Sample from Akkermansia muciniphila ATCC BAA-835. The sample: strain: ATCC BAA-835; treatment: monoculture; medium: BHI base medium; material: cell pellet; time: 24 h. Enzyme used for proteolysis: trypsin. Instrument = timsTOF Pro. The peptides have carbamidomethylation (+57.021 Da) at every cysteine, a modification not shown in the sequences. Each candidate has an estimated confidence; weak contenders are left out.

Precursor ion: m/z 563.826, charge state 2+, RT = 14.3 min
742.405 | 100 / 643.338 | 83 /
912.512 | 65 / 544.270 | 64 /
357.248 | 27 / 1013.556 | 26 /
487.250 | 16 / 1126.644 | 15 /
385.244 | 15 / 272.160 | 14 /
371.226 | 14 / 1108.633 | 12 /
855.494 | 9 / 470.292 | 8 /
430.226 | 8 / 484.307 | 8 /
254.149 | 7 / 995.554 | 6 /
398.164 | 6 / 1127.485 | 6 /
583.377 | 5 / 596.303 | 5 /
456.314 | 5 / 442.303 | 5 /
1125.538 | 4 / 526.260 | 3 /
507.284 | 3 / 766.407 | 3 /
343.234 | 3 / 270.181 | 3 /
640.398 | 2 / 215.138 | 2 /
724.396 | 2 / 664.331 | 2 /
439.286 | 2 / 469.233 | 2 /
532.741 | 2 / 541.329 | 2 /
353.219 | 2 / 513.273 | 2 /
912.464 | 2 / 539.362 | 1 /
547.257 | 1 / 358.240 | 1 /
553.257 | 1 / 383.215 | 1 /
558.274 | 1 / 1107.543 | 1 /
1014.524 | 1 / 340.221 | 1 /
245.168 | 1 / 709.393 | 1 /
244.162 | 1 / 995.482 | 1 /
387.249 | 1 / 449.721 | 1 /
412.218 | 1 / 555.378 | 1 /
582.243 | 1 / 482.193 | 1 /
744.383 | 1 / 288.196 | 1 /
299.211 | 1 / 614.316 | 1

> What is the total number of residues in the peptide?
It contains 12 residues.

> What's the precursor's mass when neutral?
From (m/z − 1.00728) × 2 we get 1125.637 Da.

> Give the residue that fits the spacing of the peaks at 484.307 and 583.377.
The observed gap, 99.070, agrees with the residue mass of valine (V), 99.068.

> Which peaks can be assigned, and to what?
y4 430.226
y5 487.250
y6 544.270
y7 643.338
y8 742.405
y9 855.494
y10 912.512
y11 1013.556
y11 2+ 507.284
b2 215.138
b3 272.160
b4 385.244
b5 484.307
b6 583.377
b7 640.398
y4-H2O 412.218
y5-H2O 469.233
y6-H2O 526.260
y8-H2O 724.396
y11-H2O 995.554
b3-H2O 254.149
a3 244.162
a4 357.248
a5 456.314
precursor 1126.644
GIV internal 270.181
TGIV internal 371.226

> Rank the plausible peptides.
ITGIVVGGPADK
Confidence: 99%
Not ruled out: nothing close

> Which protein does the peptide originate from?
Carboxyl-terminal protease (Amuc_1631, B2UM07), residues 282 to 293.

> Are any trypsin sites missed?
No, none.

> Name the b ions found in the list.
b2, b3, b4, b5, b6 and b7.